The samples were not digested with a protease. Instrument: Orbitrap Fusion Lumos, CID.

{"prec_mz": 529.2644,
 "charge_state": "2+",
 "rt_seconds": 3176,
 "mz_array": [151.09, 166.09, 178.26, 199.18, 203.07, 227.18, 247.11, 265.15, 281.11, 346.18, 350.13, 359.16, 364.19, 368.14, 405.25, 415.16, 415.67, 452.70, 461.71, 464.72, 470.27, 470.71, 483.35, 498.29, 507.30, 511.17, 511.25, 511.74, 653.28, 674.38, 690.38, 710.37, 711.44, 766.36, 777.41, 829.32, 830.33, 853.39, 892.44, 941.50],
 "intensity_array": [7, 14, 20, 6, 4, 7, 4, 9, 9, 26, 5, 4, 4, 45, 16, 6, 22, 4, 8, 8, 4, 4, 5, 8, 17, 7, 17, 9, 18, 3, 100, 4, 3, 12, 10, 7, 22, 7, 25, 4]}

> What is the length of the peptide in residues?
9 amino acid residues.

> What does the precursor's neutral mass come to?
1056.514 Da = 2 × (m/z − 1.00728).

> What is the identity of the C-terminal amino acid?
Phenylalanine (F).

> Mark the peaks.
166.09 [y1]; 281.11 [y2]; 368.14 [y3]; 653.28 [y6]; 766.36 [y7]; 405.25 [b3]; 690.38 [b6]; 777.41 [b7]; 892.44 [b8]; 350.13 [y3-H2O]; 203.07 [internal SD]; 359.16 [internal GVSD]

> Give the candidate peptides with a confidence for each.
KYIEGVSDF [99%]

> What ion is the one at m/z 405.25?
m/z 405.25 corresponds to b3, i.e. the first 3 residues (KYI), charge 1+.